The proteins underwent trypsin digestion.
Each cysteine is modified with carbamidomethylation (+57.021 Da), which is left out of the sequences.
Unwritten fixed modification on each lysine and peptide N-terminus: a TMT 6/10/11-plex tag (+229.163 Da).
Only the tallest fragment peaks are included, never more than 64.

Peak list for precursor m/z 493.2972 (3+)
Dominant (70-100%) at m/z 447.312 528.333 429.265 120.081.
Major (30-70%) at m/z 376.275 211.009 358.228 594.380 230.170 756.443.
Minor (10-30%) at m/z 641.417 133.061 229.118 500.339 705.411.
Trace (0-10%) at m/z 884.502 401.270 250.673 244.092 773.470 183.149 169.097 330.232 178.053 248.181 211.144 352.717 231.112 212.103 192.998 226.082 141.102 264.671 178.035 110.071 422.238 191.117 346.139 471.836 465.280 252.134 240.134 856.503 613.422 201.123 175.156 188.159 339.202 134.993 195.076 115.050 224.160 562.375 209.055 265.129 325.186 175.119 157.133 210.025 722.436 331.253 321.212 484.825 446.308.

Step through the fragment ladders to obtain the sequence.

A precursor at m/z 493.2972 with charge 3+ means a neutral mass of 1476.870 Da.

y-ion series, C-terminus onward, starting at 19.018 (water plus a proton):
y1 376.275: +357.257 = K(+229.16)
y2 447.312: +71.037 = A
y3 594.380: +147.068 = F
y4 722.436: +128.056 = Q
Between the last y ion and the whole peptide (MH+): 755.44 = a gap of unknown composition

b series, read from the N-terminus, starting from a proton (1.007):
b1 358.228: +357.221 = Q with the terminal +229.16
b2 429.265: +71.037 = A
b3 528.333: +99.068 = V
b4 641.417: +113.084 = L/I
b5 756.443: +115.026 = D
b6 884.502: +128.059 = Q
The whole peptide (MH+ - H2O) lies 575.36 above the last b ion, matching a gap of unknown composition

The assignment is QAVLDQFAK, and calculation gives its mass as 1476.871 Da. These steps cannot tell L from I.

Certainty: very high
Peak assignments:
ion	m/z
immonium F	120.081
internal-LD-CO	201.123
y2²⁺	224.160
internal-LD	229.118
intact tag	230.170
internal-DQ	244.092
a1	330.232
b1	358.228
y1	376.275
a2	401.270
b2	429.265
y2	447.312
a3	500.339
b3	528.333
y3	594.380
a4	613.422
b4	641.417
y4-NH3	705.411
y4	722.436
b5	756.443
a6	856.503
b6	884.502